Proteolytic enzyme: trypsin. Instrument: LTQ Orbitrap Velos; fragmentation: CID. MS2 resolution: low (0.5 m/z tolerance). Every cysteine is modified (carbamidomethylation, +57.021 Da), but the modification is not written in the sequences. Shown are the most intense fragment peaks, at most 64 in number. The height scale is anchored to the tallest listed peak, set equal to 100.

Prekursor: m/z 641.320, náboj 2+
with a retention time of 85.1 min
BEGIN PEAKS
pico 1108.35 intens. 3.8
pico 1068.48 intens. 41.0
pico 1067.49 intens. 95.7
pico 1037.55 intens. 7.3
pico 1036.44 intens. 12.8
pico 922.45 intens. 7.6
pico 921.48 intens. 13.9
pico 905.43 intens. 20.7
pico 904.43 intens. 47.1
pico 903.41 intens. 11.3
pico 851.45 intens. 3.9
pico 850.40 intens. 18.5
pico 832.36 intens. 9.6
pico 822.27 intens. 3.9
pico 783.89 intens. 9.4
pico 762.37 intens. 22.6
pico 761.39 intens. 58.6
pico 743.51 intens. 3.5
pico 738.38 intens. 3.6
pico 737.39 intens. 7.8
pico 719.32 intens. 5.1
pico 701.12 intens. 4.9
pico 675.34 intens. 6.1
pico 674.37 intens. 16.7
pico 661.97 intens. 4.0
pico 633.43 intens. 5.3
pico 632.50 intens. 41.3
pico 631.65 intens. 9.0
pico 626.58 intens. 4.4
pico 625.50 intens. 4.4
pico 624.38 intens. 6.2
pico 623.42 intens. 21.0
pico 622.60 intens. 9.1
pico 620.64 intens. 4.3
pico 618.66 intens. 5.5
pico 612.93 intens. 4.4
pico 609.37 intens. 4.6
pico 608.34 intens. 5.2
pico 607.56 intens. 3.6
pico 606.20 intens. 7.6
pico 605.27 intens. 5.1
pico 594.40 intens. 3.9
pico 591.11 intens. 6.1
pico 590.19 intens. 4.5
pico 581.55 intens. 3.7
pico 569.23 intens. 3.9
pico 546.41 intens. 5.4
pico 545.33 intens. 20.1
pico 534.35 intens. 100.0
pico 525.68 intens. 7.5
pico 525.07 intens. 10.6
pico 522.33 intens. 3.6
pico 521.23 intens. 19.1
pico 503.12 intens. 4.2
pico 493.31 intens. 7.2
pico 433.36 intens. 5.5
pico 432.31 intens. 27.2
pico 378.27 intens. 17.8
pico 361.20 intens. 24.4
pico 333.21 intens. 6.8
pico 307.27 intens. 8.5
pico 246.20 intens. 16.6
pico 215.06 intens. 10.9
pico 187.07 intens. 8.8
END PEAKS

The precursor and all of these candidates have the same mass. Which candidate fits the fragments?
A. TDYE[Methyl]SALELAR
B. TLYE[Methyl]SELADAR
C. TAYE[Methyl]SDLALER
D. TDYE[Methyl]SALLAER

B

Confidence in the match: 90%
Identified fragments: y2 = 246.20 | y3 = 361.20 | y4 = 432.31 | y5 = 545.33 | y6 = 674.37 | y7 = 761.39 | y8 = 904.43 | y9 = 1067.49 | y9++ = 534.35 | b2 = 215.06 | b3 = 378.27 | b4 = 521.23 | b5 = 608.34 | b6 = 737.39 | b7 = 850.40 | b8 = 921.48 | b9 = 1036.44 | b6-H2O = 719.32 | b7-H2O = 832.36 | b8-H2O = 903.41 | a2 = 187.07 | a4 = 493.31 | precursor-H2O++ = 632.50 | y4 13C = 433.36 | b4 13C = 522.33 | y5 13C = 546.41 | y6 13C = 675.34 | b6 13C = 738.38 | y7 13C = 762.37 | b7 13C = 851.45 | y8 13C = 905.43 | b8 13C = 922.45 | b9 13C = 1037.55 | y9 13C = 1068.48